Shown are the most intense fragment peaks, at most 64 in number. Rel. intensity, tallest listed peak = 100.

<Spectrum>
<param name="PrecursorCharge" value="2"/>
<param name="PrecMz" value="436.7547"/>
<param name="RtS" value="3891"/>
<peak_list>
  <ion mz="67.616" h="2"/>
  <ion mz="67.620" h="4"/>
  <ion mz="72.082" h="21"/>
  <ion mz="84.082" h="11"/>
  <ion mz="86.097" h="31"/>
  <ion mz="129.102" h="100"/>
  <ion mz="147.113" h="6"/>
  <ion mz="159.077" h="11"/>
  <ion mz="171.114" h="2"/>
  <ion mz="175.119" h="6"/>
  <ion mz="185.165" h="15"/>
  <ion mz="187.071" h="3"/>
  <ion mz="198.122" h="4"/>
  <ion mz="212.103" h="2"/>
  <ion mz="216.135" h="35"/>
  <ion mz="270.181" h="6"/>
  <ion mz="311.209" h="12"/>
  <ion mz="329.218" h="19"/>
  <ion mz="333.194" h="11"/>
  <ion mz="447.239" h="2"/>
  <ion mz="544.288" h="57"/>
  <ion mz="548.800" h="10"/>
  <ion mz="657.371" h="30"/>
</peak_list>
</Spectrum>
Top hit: SKLPNWK (0.99)
Formula: C41H65N11O10 | Calculated monoisotopic mass: 871.4916 Da | Error: +3.7 ppm | Explained intensity: 80% | Backbone bonds with an ion: 5 of 6 | Protein match: Spermidine/putrescine ABC transporter-periplasmic subunit (spuD, Q88CJ9) | Position in protein: 100-106 | Organism: Pseudomonas putida | Observed mass: 871.495 Da | Order not fixed by the main ion series: S1-K2
Marked peaks:
- 147.11: y1
- 333.19: y2
- 447.24: y3
- 544.29: y4
- 657.37: y5
- 216.14: b2
- 329.22: b3
- 129.10: y1-H2O
- 198.12: b2-H2O
- 311.21: b3-H2O
- 212.10: internal PN
- 84.08: imm. K-NH3
- 86.10: imm. L/I

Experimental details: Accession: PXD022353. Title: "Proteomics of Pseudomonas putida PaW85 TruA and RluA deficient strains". Sample species: Pseudomonas putida KT2440. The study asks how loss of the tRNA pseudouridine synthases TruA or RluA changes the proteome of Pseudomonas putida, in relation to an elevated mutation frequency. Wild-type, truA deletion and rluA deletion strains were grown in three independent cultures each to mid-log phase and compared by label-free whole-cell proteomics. The proteins underwent trypsin digestion. The instrument used was LTQ Orbitrap XL.